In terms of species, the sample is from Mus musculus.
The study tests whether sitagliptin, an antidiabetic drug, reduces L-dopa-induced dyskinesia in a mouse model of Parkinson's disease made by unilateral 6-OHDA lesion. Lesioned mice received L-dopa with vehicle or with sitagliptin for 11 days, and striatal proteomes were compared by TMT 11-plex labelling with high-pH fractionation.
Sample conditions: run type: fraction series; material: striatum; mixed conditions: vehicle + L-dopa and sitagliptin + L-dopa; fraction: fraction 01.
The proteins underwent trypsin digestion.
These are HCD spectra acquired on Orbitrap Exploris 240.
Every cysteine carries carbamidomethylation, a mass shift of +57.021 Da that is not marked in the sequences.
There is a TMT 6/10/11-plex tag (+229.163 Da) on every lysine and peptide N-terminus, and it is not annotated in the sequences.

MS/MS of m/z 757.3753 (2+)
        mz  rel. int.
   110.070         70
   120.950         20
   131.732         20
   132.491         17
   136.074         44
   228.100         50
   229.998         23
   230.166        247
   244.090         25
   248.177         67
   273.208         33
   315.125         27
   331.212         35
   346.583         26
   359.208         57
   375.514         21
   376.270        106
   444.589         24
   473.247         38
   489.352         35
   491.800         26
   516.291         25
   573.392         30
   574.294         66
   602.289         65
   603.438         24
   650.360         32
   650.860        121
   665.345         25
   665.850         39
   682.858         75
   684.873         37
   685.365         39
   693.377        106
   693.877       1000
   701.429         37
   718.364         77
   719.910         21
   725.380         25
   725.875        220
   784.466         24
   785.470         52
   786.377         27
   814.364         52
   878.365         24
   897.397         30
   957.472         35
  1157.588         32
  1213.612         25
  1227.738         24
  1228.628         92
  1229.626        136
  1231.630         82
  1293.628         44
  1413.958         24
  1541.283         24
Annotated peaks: 376.27 y1, 489.35 y2, 359.21 b1, 473.25 b2, 602.29 b3, 878.37 b5, 701.43 y4-CH4SO, 814.36 b5-CH4SO, 331.21 a1, 574.29 a3, 725.38 p-CH4SO 2+, 230.17 whole tag
First choice: ENEM[Oxidation]EM[Oxidation]IK
Est. probability: 90%
Alternative assignments: none
PTMs: oxidation on M4 and oxidation on M6; Elemental formula: C57[13C]8H110N12[15N]2O22S2; Calculated mass: 1512.7570 Da; Mass error: -13.8 ppm; Intensity explained: 21%; Bonds covered: 6 of 7; Protein match: Cholinesterase (Bche, Q03311); Location: 284-291; Organism: Mus musculus; Precursor neutral mass: 1512.736 Da; Residues the ladder does not order: M4-E5